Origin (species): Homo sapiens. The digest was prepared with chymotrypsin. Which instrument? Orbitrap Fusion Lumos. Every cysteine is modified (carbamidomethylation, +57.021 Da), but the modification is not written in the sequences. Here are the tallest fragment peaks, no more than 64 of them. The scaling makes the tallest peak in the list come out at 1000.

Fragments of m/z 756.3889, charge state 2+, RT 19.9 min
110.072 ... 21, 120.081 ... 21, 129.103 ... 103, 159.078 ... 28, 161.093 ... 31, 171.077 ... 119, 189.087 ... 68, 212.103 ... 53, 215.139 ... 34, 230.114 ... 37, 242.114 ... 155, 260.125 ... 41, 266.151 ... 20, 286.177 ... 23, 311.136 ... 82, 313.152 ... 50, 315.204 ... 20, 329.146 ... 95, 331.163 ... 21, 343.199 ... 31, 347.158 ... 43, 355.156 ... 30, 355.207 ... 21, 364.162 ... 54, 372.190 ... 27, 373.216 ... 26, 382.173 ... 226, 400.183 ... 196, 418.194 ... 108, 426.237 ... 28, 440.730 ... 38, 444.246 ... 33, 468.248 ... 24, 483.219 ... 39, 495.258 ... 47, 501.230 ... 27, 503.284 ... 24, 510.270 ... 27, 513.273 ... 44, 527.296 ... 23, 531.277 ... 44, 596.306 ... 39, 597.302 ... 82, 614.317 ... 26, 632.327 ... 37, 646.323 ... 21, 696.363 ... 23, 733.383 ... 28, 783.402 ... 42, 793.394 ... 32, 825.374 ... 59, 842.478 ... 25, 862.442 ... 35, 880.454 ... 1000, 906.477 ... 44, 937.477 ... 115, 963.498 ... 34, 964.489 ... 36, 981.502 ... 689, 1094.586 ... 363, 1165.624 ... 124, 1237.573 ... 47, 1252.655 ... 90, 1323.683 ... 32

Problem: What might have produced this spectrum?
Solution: STASAITPSVSRTSF
Match confidence: confident, 99%

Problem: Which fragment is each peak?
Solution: {"y4": 510.270, "y5": 597.302, "y6": 696.363, "y7": 783.402, "y8": 880.454, "y8^2": 440.730, "y9": 981.502, "y10": 1094.586, "y11": 1165.624, "y12": 1252.655, "y13": 1323.683, "b2": 189.087, "b3": 260.125, "b4": 347.158, "b5": 418.194, "b6": 531.277, "b7": 632.327, "y8-18": 862.442, "y9-18": 963.498, "b2-18": 171.077, "b3-18": 242.114, "b4-18": 329.146, "b5-18": 400.183, "b6-18": 513.273, "b7-18": 614.317, "a2": 161.093, "a6": 503.284, "internal AS": 159.078, "internal ASA-18": 212.103, "internal IT": 215.139, "internal ASA": 230.114, "internal AIT": 286.177, "internal TASA": 331.163, "internal ASAI": 343.199, "internal PSVSR": 527.296, "immonium F": 120.081}

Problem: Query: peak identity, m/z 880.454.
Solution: m/z 880.454 corresponds to y8, i.e. the last 8 residues (PSVSRTSF), charge 1+.